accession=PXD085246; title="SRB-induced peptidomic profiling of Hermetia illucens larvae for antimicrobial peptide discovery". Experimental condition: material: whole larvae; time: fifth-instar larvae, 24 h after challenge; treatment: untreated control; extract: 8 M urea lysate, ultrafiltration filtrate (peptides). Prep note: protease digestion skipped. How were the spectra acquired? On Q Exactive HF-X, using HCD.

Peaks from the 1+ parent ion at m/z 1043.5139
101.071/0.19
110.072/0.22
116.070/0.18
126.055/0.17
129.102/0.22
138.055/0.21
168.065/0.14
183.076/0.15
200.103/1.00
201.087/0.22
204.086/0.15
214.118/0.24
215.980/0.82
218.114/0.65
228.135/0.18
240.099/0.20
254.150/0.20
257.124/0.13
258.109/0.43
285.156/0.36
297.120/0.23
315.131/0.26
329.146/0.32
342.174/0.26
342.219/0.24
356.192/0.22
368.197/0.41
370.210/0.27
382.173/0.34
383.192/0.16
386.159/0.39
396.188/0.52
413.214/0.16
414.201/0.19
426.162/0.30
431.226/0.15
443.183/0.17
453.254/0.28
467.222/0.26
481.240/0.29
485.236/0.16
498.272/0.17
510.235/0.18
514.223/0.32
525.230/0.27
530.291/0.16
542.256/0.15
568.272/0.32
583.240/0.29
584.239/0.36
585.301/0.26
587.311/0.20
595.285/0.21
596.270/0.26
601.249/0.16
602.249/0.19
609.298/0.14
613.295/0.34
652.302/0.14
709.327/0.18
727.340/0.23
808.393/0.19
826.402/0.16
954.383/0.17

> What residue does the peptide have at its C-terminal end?
A, that is, alanine.

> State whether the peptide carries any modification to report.
None to report.

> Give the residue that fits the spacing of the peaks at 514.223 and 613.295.
gap=99.072; residue=valine (V); residue mass=99.068

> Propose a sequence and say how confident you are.
AQEQGVGGVQA
Certainty: 0.99

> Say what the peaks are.
ion	m/z
y2	218.114
y5	431.226
y6	530.291
y7	587.311
b2	200.103
b3	329.146
b5	514.223
b6	613.295
b8	727.340
b9	826.402
y4-H2O	356.192
y5-NH3	414.201
b6-H2O	595.285
b6-NH3	596.270
b7-H2O	652.302
b8-H2O	709.327
b9-H2O	808.393
a6	585.301
GVG internal	214.118
QGV internal	285.156
EQG-H2O internal	297.120
EQG internal	315.131
imm(Q)	101.071

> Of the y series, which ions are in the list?
y2, y5, y6 and y7.

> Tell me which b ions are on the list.
b2, b3, b5, b6, b8 and b9.